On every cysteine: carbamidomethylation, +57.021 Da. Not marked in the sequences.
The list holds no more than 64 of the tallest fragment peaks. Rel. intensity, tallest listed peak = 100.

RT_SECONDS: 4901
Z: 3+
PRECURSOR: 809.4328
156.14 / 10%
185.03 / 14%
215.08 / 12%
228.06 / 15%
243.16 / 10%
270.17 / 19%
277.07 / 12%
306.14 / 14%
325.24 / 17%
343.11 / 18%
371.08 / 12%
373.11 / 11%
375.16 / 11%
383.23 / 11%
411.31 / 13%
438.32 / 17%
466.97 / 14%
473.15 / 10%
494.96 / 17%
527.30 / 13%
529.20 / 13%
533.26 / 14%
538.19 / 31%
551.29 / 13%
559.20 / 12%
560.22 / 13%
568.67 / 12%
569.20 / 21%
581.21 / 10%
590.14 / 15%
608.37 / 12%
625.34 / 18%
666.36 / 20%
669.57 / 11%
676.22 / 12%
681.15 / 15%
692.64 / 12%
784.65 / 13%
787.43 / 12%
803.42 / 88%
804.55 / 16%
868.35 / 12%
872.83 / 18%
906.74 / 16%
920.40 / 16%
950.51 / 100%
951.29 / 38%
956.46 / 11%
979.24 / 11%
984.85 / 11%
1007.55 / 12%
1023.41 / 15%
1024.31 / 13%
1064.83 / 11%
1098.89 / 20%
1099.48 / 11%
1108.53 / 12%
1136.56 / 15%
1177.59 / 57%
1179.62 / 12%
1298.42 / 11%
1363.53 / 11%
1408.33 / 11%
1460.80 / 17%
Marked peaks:
  375.16 y(3) +SIR
  538.19 y(4) +Y
  666.36 y(5) +Q
  803.42 y(6) +H
  950.51 y(7) +F
  1177.59 y(9) +NI
  1460.80 y(12) +GII
  920.40 y(15)^2+ +HLE
  343.11 b(3) +TKL
  1023.41 b(9)
  1136.56 b(10) +I
  625.34 b(11)^2+ +I
  325.24 b(3)-H2O
  568.67 b(10)^2+ or y(14)^3+
  804.55 y(6) iso1
Ranking:
1) TKLEDHLEGIINIFHQYSIR (prob. 99%)
Calculated mass: 2425.2754 Da; Matched intensity: 40%; Cleavages seen: 11 of 19; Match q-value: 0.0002; Neutral mass: 2425.277 Da

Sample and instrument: Digestion: trypsin. These are HCD spectra. Low-resolution MS/MS; allow 0.5 m/z on fragment masses.